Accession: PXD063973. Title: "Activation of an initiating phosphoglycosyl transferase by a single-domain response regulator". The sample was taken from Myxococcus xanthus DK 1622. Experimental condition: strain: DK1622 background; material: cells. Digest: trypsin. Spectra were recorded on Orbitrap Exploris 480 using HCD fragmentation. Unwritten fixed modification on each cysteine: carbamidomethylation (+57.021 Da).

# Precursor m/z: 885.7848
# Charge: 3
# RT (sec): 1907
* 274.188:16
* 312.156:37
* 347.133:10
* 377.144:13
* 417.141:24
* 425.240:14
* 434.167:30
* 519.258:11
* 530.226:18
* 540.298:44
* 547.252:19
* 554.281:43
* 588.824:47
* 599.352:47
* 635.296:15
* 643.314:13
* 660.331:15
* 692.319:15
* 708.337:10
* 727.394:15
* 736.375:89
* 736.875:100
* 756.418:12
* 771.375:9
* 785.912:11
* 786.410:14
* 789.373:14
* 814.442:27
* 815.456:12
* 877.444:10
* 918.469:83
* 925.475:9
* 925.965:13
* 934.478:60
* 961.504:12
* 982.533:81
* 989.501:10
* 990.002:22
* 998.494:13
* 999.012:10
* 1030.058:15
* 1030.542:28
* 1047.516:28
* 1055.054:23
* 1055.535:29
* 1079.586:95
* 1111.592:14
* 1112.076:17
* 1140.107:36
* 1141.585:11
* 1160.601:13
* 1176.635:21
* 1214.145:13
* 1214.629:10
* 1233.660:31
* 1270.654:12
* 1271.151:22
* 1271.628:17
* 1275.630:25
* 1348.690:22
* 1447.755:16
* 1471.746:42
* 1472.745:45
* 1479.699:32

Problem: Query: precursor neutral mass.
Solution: Result 2654.333 Da; calc: (m/z − 1.00728) × 3.

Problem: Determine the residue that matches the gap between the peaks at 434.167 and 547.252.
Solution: The peaks are 113.085 apart, matching leucine or isoleucine (L/I) with residue mass 113.084.

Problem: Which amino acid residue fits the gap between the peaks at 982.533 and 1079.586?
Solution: A difference of 97.053 is observed; it matches proline (P), residue mass 97.053.

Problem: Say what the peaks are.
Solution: 274.188 = y2; 599.352 = y5; 814.442 = y7; 982.533 = y9; 1079.586 = y10; 540.298 = y10 2+; 1176.635 = y11; 588.824 = y11 2+; 1233.660 = y12; 1348.690 = y13; 1447.755 = y14; 934.478 = y17 2+; 1055.054 = y19 2+; 1111.592 = y20 2+; 1140.107 = y21 2+; 1270.654 = y23 2+; 377.144 = b3; 434.167 = b4; 547.252 = b5; 660.331 = b6; 1479.699 = b13; 877.444 = y16-NH3 2+; 925.475 = y17-H2O 2+; 925.965 = y17-NH3 2+; 989.501 = y18-H2O 2+; 990.002 = y18-NH3 2+; 417.141 = b4-NH3; 530.226 = b5-NH3; 643.314 = b6-NH3; 771.375 = b7-NH3; 519.258 = a5; 425.240 = PVEV internal; 635.296 = PHWVD internal; 692.319 = PHWVDG internal; 1271.151 = y23 2+ iso1

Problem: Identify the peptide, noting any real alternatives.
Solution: DNFGLLQPHWVDGPPPASQPVEVR
Probability correct: 99%
Probably mixed in: EAVPVDLEPLGNDQFK, charge 2, m/z 885.95; its peaks: 708.337 = y6; 918.469 = y8; 1047.516 = y9; 1160.601 = y10; 1275.630 = y11; 1471.746 = y13